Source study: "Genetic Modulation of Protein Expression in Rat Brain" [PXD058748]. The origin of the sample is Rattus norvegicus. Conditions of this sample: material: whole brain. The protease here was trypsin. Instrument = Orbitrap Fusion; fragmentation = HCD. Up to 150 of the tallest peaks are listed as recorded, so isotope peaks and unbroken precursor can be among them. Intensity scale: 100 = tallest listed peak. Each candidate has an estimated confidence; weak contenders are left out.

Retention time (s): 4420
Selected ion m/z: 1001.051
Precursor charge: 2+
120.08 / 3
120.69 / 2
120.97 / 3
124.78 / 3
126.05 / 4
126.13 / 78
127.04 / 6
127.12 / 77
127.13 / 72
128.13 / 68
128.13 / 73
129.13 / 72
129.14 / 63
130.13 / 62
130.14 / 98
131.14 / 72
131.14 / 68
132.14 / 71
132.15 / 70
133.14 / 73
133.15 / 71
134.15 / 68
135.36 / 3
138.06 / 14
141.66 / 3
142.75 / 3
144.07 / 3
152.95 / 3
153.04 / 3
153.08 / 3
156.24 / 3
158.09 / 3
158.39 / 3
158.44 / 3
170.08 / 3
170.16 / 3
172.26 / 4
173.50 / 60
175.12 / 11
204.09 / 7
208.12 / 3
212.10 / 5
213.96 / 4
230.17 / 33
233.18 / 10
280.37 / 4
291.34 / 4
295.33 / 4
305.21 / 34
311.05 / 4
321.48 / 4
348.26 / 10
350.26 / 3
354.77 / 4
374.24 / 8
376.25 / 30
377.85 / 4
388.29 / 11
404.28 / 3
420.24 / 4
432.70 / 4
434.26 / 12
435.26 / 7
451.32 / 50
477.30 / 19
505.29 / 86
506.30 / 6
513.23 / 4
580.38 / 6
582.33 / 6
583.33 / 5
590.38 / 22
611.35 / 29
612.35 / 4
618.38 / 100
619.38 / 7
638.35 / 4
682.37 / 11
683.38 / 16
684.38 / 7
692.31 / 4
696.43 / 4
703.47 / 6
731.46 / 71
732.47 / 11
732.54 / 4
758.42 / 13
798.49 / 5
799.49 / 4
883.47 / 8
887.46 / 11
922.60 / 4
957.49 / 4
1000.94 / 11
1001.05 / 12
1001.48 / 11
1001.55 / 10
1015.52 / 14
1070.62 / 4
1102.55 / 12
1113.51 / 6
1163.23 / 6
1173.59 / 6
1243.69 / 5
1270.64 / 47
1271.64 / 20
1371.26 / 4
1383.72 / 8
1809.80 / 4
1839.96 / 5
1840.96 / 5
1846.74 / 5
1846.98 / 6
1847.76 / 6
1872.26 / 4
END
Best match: [+304.2071]-AEILPASGAEFC[+57.0215]K[+304.2071], 99%
Molecular formula: C77[13C]14H147N17[15N]4O26S
Share of listed intensity explained: 80%
Organism: Rattus norvegicus
Order not shown by the fragments: G8-A9
Marked peaks: 120.08 -> imm(F), 126.13 -> reporter, 127.12 -> reporter, 127.13 -> reporter, 128.13 -> reporter, 128.13 -> reporter, 129.13 -> reporter, 129.14 -> reporter, 130.13 -> reporter, 130.14 -> reporter, 131.14 -> reporter, 131.14 -> reporter, 132.14 -> reporter, 132.15 -> reporter, 133.14 -> reporter, 133.15 -> reporter, 134.15 -> reporter, 305.21 -> intact tag, 348.26 -> a1, 376.25 -> b1, 451.32 -> y1, 477.30 -> a2, 505.29 -> b2, 506.30 -> b2 isotope, 513.23 -> PASGAE internal, 590.38 -> a3, 611.35 -> y2, 612.35 -> y2 isotope, 618.38 -> b3, 619.38 -> b3 isotope, 703.47 -> a4, 731.46 -> b4, 732.47 -> b4 isotope, 758.42 -> y3, 887.46 -> y4, 1001.05 -> p++, 1001.55 -> p++ isotope, 1015.52 -> y6, 1102.55 -> y7, 1173.59 -> y8, 1243.69 -> b10, 1270.64 -> y9, 1271.64 -> y9 isotope, 1383.72 -> y10